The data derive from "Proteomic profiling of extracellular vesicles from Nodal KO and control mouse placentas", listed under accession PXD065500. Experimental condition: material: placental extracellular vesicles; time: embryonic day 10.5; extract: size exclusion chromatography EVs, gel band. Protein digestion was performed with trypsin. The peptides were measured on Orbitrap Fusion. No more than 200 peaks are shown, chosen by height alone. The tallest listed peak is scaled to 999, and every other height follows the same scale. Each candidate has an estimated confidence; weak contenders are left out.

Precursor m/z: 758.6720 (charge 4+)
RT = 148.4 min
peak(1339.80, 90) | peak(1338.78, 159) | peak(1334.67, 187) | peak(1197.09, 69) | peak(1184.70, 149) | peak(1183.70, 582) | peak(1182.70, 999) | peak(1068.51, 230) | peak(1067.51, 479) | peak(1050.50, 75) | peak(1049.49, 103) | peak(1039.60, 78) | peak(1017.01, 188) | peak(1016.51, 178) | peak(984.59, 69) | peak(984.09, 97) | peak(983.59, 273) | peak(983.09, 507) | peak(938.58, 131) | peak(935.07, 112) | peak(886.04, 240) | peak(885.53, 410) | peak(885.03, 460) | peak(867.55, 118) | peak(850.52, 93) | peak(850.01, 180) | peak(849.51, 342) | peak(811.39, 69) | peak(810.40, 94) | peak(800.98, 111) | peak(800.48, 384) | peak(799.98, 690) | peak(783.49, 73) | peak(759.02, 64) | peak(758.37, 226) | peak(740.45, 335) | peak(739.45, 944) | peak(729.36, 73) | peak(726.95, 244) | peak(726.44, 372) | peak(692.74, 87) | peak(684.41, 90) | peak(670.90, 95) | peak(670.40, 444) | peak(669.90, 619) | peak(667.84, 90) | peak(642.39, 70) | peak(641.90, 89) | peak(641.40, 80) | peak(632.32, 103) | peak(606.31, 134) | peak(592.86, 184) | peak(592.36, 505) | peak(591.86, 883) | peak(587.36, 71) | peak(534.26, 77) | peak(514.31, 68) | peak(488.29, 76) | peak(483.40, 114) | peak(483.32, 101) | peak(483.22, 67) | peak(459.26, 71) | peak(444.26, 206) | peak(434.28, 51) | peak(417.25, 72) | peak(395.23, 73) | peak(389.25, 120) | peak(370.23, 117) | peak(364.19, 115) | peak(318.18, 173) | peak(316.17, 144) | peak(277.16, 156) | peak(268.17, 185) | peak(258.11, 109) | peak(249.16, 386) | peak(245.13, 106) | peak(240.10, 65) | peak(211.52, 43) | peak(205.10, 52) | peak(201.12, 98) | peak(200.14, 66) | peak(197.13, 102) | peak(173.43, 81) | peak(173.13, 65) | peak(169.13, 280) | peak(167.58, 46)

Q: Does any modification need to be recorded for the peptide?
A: No, nothing to report.

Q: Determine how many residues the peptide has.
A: 28 residues.

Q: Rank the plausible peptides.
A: YISLEGFEQPVAVFLGVPFAKPPLGSLR
Confidence: secure, 99%

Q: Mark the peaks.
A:
739.45 y7
370.23 y7++
434.28 y8++
938.58 y9
1182.70 y11
591.86 y11++
669.90 y13++
726.44 y14++
799.98 y15++
849.51 y16++
885.03 y17++
983.09 y19++
277.16 b2
364.19 b3
606.31 b5
810.40 b7
1067.51 b9
1334.67 b12
459.26 b4-H2O
1049.49 b9-H2O
249.16 a2
169.13 PV-CO internal
173.13 IS-CO internal
197.13 PV internal
200.14 AK internal
201.12 IS internal
205.10 GF internal
240.10 EQ-H2O internal
245.13 PF internal
258.11 EQ internal
268.17 PVA internal
316.17 PFA internal
318.18 AVF internal
417.25 VAVF internal
444.26 PFAK internal
514.31 PVAVF internal
592.36 y11++ iso1
592.86 y11++ iso2
670.40 y13++ iso1
670.90 y13++ iso2
726.95 y14++ iso1
740.45 y7 iso1
800.48 y15++ iso1
800.98 y15++ iso2
850.01 y16++ iso1
850.52 y16++ iso2
885.53 y17++ iso1
886.04 y17++ iso2
983.59 y19++ iso1
984.09 y19++ iso2
984.59 y19++ iso3
1050.50 b9-H2O iso1
1068.51 b9 iso1
1183.70 y11 iso1
1184.70 y11 iso2